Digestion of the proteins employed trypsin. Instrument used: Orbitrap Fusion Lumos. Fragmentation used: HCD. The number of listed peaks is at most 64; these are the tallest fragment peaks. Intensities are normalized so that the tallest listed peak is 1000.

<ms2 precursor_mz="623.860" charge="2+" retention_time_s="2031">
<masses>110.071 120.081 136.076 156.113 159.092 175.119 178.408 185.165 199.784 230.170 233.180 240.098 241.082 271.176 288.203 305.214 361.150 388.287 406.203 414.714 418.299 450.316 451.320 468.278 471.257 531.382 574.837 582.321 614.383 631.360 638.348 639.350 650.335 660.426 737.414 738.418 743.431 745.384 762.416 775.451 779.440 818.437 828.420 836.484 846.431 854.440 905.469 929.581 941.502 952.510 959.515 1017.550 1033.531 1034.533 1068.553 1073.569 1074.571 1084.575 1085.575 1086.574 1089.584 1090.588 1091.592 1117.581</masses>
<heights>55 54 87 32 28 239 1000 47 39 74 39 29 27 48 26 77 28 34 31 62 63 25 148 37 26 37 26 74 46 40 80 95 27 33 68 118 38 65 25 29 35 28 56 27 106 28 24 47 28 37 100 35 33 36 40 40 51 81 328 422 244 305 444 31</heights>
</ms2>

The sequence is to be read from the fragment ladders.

The precursor's neutral mass is 1245.705 Da, given m/z 623.860 and charge 2+.

The y ions, taken from the C-terminus, build up from water plus a proton (19.018):
y1 175.119: +156.101 = R
y2 288.203: +113.084 = L/I
y 779.440: +491.237 = an open gap
Step from the last y ion to MH+: 467.27 = Y with the terminal +304.21

b ladder (N-terminus first), start = proton (1.007):
b1 468.278: +467.271 = Y with the terminal +304.21
b2 582.321: +114.043 = N
b3 745.384: +163.063 = Y
b4 846.431: +101.047 = T
b5 959.515: +113.084 = L/I
From the end of the b ladder to the whole peptide (MH+, less water): 269.19 = possibly L/I + R (order not shown)

The match is the peptide [TMTpro]-YNYTLLR. Its calculated mass is 1245.704 Da. Note that the steps do not separate L from I.

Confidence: 99%
Explained peaks: y(1) = 175.119 | b(4) = 846.431 | b(5) = 959.515 | immonium Y = 136.076 | whole tag = 305.214 | b(2) = 582.321 | b(3) = 745.384 | b(4)-H2O = 828.420 | y(2)-NH3 = 271.176 | b(1) = 468.278 | y(6) = 779.440 | a(4) = 818.437 | b(5)-H2O = 941.502 | y(2) = 288.203 | y(6)-NH3 = 762.416